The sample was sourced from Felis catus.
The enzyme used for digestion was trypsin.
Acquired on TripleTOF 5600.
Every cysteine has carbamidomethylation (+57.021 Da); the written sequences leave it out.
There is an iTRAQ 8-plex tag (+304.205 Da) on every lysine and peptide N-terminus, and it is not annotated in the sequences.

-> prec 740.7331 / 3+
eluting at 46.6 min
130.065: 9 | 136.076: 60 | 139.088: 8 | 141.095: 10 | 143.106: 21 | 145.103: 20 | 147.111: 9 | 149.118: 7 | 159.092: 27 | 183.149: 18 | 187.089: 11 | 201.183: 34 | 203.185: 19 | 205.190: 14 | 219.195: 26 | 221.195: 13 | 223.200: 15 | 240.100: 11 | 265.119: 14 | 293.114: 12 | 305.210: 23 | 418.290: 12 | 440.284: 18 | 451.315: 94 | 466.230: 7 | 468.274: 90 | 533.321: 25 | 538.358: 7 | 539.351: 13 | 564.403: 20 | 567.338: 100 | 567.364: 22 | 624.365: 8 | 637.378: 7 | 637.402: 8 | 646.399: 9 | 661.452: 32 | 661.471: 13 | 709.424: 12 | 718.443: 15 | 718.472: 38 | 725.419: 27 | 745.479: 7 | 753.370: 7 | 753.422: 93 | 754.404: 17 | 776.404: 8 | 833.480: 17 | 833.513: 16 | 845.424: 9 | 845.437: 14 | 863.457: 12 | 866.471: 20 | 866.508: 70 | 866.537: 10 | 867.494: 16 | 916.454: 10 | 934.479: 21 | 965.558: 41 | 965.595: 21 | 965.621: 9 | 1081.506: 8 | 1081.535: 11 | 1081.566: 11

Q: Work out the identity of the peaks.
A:
- 451.315: y1 +K
- 637.402: y2 +W
- 418.290: b1 +L
- 533.321: b2 +D
- 776.404: b4 +EN
- 863.457: b5 +S
- 934.479: b6 +A
- 1081.535: b7 +F
- 845.424: b5-H2O
- 916.454: b6-H2O
- 159.092: imm(W)
- 305.210: cleaved tag

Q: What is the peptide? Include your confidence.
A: LDENSAFLQFNWK (confident, 99%)

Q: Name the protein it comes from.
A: Spectrin alpha, non-erythrocytic 1 (SPTAN1, A0ABI8AFI9), residues 1977 to 1989.

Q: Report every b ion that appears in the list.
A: b1, b2, b4, b5, b6 and b7.

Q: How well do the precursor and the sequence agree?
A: We calculate m/z 740.7352, so the error is -2.8 ppm.